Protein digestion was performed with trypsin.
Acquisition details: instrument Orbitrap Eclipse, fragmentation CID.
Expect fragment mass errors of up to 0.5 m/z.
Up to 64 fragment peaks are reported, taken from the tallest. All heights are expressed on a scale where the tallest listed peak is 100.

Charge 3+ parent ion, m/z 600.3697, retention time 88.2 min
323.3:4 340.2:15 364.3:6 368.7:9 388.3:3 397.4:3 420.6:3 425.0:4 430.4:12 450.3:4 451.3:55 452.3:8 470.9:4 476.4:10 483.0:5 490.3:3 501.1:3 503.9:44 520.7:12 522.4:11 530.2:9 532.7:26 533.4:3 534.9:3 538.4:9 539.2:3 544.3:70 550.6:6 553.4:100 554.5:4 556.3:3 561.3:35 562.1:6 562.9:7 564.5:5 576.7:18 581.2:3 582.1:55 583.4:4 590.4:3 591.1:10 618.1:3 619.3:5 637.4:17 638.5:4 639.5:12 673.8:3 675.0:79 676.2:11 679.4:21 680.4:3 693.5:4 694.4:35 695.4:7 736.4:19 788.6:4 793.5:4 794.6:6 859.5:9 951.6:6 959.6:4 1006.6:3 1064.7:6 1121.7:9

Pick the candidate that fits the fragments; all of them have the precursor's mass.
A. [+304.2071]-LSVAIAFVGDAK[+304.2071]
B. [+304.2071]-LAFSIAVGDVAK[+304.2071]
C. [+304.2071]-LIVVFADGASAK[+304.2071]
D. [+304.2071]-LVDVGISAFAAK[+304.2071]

Option: A; peptide: [+304.2071]-LSVAIAFVGDAK[+304.2071].

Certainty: very high, 99%
Annotated peaks: b8^2 at 553.4; b11^2 at 675.0; b8-18^2 at 544.3; b9^2 at 582.1; y1 at 451.3; b7^2 at 503.9; y4 at 694.4; y3 at 637.4; b6^2 at 430.4; y2 at 522.4; b6 at 859.5; y1+i at 452.3; y4+i at 695.4; y8^2 at 562.9; y5 at 793.5; y3+i at 638.5; y6^2 at 470.9; b5 at 788.6; b7 at 1006.6